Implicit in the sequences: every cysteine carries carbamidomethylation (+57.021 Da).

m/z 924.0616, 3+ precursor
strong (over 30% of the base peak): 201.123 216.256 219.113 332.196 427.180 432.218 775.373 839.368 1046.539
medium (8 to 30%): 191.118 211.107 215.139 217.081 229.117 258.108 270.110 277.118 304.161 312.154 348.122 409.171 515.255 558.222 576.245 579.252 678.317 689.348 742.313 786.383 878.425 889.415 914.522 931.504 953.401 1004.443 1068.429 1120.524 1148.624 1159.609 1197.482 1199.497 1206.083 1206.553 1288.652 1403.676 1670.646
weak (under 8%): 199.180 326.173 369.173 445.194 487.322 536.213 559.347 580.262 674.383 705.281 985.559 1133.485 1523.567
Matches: {"EVTDMFVTLFENM[Oxidation]EDNPYM[Oxidation]QER": 0.90}
Mods: oxidation on M13 and oxidation on M19; Chemical formula: C118H176N28O43S3; Precursor error: +0.8 ppm; Measured neutral mass: 2769.163 Da
Matched peaks: y2 = 304.161; y3 = 432.218; y4 = 579.252; y5 = 742.313; y6 = 839.368; y7 = 953.401; y8 = 1068.429; y9 = 1197.482; b2 = 229.117; b4 = 445.194; y4-CH4SO = 515.255; y5-CH4SO = 678.317; y6-CH4SO = 775.373; y7-CH4SO = 889.415; y8-CH4SO = 1004.443; y9-CH4SO = 1133.485; b2-H2O = 211.107; b3-H2O = 312.154; b4-H2O = 427.180; b5-H2O = 558.222; b6-H2O = 705.281; a2 = 201.123; internal-TDM = 348.122; internal-PYM[Oxidation]Q = 536.213

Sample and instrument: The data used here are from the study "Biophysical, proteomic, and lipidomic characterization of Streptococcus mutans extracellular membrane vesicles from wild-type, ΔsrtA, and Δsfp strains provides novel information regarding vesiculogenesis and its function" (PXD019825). The material is from Streptococcus mutans serotype C. Recorded for this sample: material: cytoplasmic membrane; medium: Terleckyj defined medium; genotype: sfp deletion. Enzymatic digestion was performed using trypsin. Spectra from Q Exactive HF.